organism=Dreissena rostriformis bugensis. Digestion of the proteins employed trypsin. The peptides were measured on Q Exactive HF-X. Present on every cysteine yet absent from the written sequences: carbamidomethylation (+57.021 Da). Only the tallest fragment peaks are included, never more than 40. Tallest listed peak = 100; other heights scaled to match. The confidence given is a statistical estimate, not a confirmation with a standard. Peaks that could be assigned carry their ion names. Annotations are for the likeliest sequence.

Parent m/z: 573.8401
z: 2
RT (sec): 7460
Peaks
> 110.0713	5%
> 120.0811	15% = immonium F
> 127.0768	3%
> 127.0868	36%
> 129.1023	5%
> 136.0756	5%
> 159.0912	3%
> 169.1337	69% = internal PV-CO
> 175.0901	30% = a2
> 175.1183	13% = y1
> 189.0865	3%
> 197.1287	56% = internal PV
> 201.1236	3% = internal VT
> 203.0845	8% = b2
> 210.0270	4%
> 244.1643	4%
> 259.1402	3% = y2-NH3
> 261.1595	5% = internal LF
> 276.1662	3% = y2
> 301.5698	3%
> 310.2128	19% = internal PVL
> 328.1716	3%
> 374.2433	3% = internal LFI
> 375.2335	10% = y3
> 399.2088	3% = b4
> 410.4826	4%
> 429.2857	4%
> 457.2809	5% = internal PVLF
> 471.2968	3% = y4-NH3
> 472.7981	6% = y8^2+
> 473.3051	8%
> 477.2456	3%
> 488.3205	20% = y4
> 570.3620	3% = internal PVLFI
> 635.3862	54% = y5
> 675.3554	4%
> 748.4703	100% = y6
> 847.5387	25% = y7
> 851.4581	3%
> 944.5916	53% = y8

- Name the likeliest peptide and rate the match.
  AMPVLFIVTR
Match probability: 0.99

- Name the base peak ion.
  The peak at m/z 748.4703 is the ion y6, which here means the last 6 residues (LFIVTR), charge 1+.

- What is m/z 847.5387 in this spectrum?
  The signal at m/z 847.5387 is annotated y7: the last 7 residues (VLFIVTR), charge 1+.

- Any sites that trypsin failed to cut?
  Missed cleavages: none.

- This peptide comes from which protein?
  glutamine--fructose-6-phosphate transaminase (isomerizing) (DPMN_029945, A0A9D4RHL1, Dreissena polymorpha), residues 569 to 578.